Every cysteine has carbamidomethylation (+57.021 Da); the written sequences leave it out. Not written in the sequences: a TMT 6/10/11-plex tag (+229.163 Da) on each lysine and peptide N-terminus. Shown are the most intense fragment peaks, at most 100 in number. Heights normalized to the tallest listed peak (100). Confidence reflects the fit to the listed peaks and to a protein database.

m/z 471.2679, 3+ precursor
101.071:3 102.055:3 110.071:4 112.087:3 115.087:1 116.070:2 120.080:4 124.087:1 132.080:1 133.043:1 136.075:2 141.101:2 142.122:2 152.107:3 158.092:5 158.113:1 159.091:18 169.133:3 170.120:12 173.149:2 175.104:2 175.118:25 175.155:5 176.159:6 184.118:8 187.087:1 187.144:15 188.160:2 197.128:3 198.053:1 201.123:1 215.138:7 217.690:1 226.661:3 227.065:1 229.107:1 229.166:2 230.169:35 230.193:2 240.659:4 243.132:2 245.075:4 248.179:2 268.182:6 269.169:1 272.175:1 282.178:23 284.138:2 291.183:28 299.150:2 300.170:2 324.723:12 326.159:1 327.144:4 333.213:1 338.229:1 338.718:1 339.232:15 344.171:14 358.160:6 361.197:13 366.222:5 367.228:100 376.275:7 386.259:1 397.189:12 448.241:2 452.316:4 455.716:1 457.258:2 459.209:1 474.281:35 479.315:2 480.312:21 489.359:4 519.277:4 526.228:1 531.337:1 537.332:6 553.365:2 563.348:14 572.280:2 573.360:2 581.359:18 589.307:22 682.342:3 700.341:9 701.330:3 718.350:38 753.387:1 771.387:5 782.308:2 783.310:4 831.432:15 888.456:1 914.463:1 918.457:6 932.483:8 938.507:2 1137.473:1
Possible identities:
  HITIEDLWR, near certain
Formula: C62[13C]4H103N16[15N]O17
Error: -0.3 ppm
Share of listed intensity explained: 76%
Bonds covered: 8 of 8
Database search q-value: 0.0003
Protein: Stromal interaction molecule 2 (STIM2, A0A8V0YEH4)
Residues: 135-143
Species: Gallus gallus
Explained peaks:
ion	m/z
b1	367.23
y5	718.35
cleaved tag	230.17
y3	474.28
b3^2	291.18
y1	175.12
b3-H2O^2	282.18
y4	589.31
b2	480.31
Imm-W	159.09
b3	581.36
int(IT-CO)	187.14
y6	831.43
a1	339.23
b3-H2O	563.35
y2-NH3	344.17
y2	361.20
y5-H2O	700.34
y7	932.48
b1^2	184.12
int(IT)	215.14
int(IED)	358.16
y1-NH3	158.09
int(ED)	245.08
Imm-H	110.07
b2^2	240.66
a2	452.32
y5-NH3	701.33
Imm-E	102.06
Imm-R-NH3	112.09
int(IT-H2O)	197.13
int(LW)	300.17
int(IE)	243.13
a3	553.37
y4-NH3	572.28
b6	938.51
y3-NH3	457.26
b4-H2O^2	338.72
y7-H2O	914.46
int(TIED)	459.21
int(LW-CO)	272.18
int(ED-H2O)	227.07

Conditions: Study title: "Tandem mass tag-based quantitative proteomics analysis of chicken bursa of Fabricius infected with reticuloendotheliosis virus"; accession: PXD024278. This sample is of Gallus gallus origin. Experimental condition: strain: specific-pathogen-free chicken; material: bursa of Fabricius; fraction: 5. Proteolysis was carried out with trypsin. Mass spectrometer: Q Exactive Plus. Fragmentation method: HCD.